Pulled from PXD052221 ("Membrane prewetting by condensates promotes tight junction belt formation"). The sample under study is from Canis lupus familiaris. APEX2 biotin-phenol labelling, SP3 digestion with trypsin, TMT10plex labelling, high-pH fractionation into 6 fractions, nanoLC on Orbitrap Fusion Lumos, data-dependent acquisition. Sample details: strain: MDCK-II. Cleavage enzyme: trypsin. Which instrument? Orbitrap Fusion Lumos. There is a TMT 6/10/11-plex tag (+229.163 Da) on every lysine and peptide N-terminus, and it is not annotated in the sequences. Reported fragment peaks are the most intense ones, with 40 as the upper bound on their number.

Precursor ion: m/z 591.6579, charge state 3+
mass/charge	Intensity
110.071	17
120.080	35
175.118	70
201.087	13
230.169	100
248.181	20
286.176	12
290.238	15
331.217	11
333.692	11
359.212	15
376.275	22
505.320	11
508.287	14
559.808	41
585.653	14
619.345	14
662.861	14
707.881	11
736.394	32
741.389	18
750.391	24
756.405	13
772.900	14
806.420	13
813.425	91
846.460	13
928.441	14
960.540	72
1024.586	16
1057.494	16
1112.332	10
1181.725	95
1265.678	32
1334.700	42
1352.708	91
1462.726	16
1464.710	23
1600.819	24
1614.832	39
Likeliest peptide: EKEDGTFSFVR (confidence 0.99)
Mods: only the fixed ones
Share of listed intensity explained: 61%
Backbone bonds with an ion: 9 of 10
From protein: Sorting nexin-17 (SNX17, A0A8C0S6S6)
Location: 167-177
Taxon: Canis lupus
Neutral mass: 1771.952 Da
Peak labels: imm(F) at 120.080; y1 at 175.118; tag ion at 230.169; a1 at 331.217; b1 at 359.212; y4 at 508.287; b6 2+ at 559.808; parent-H2O 3+ at 585.653; y10 2+ at 707.881; b9-H2O 2+ at 741.389; b9 2+ at 750.391; y6 at 756.405; y7 at 813.425; b4 at 960.540; y9 at 1057.494; b7 at 1265.678; b8-H2O at 1334.700; b8 at 1352.708